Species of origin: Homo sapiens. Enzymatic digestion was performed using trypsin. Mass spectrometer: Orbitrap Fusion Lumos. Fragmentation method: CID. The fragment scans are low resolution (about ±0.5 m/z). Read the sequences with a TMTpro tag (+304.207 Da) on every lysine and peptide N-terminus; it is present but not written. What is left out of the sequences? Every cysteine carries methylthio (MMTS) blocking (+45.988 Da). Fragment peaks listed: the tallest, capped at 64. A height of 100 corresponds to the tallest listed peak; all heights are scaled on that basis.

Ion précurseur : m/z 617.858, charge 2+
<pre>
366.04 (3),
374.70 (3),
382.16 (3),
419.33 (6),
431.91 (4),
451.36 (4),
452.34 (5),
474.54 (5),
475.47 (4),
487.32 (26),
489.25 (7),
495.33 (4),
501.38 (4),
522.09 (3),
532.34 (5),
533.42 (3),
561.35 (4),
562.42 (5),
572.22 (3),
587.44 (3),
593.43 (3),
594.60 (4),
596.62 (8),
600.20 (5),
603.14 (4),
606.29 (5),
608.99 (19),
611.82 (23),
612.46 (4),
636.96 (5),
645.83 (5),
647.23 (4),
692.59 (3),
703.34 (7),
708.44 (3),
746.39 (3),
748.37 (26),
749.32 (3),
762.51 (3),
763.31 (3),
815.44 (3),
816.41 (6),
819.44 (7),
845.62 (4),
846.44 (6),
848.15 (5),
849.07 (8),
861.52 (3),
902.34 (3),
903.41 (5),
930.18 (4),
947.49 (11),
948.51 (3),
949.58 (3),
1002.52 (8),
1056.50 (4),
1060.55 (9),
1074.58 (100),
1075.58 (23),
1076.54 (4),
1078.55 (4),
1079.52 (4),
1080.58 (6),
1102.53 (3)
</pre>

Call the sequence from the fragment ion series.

With a charge of 2+, the precursor at m/z 617.858 amounts to 1233.701 Da as a neutral molecule.

The y series goes from the C-terminus, and its starting value is water plus a proton (19.018):
y(n) 487.32: +468.30 = an unassigned stretch
y(n) 703.34: +216.02 = maybe D + T, or E + S; order not shown
y(n) 816.41: +113.07 = L/I
MH+ exceeds the last y ion by 418.30, corresponding to N with the terminal +304.21

b ladder, starting at 1.007 for a proton, read from the N-terminus:
b1 419.33: +418.32 = N with the terminal +304.21
b2 532.34: +113.01 = L/I
b4 748.37: +216.03 = maybe D + T, or E + S; order not shown
b5 819.44: +71.07 = A
b6 947.49: +128.05 = Q
b7 1060.55: +113.06 = L/I
Remaining mass between the last b ion and MH+ - H2O: 156.15 = R

Together the steps give NL{216.03}AQLR, with each open stretch written as its mass. L is written for L/I.

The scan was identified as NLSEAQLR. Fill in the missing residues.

- SE: calculated 216.075, observed 216.03
Calculated mass 1233.700 Da; observed 1233.701 Da.

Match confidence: 99%
Fragment ions:
* 419.33 = b1+
* 487.32 = y4+
* 532.34 = b2+
* 608.99 = prec-H2O++
* 703.34 = y6+
* 748.37 = b4+
* 749.32 = b4+ iso1
* 816.41 = y7+
* 819.44 = b5+
* 947.49 = b6+
* 948.51 = b6+ iso1
* 1060.55 = b7+